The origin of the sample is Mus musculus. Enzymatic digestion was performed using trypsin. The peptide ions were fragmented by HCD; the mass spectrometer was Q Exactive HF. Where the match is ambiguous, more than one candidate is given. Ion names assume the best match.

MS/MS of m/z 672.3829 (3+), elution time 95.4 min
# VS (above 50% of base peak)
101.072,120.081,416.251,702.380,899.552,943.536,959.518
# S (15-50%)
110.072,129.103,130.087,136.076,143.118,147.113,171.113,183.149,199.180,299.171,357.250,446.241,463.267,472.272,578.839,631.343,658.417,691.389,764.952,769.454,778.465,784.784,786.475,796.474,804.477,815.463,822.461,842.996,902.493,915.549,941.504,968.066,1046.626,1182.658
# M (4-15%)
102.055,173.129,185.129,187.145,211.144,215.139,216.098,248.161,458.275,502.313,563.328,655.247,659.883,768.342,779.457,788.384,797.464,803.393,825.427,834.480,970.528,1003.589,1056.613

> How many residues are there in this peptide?
20 amino acid residues.

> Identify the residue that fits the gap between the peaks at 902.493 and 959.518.
Subtraction gives 57.025, which matches the residue mass of glycine (G) (57.021).

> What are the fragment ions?
147.11 → y1
248.16 → y2
416.25 → y4
631.34 → y6
702.38 → y7
815.46 → y8
902.49 → y9
959.52 → y10
185.13 → b2
796.47 → b8
943.54 → b9
472.27 → b9++
1056.61 → b10
129.10 → y1-H2O
130.09 → y1-NH3
941.50 → y10-H2O
778.47 → b8-H2O
463.27 → b9-H2O++
1182.66 → b12-H2O
915.55 → a9
143.12 → int. IG-CO
171.11 → int. IG
183.15 → int. PI-CO
211.14 → int. PI
216.10 → int. SQ
101.07 → Q immonium
120.08 → F immonium

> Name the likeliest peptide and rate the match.
- AIRTPIGSFLGSLASQPATK: 99%

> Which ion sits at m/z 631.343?
Peak at m/z 631.343, assigned y6: the last 6 residues (SQPATK), charge 1+.